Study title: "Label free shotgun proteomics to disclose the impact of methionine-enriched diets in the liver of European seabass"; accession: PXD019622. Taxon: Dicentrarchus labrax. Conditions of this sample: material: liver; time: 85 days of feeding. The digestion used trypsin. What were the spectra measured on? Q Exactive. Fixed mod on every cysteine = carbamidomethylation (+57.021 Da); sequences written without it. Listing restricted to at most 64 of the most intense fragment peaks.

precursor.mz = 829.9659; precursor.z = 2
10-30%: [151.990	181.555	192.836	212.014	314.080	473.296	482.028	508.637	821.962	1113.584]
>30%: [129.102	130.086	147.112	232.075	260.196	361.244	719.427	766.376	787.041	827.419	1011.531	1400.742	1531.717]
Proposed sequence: ACGVSRPVIATSVTIK
Probability: 90%
Close rivals: nothing close
Monoisotopic mass: 1657.9185 Da | Precursor mass error: -0.8 ppm | Backbone bonds with an ion: 7 of 15 | Order not shown by the fragments: A1-C2, G3-V8, T11-V13
Fragment assignments:
y1-H2O: 129.102
y1-NH3: 130.086
y1: 147.112
b2: 232.075
y2: 260.196
y3: 361.244
y7: 719.427
b8: 827.419
b10: 1011.531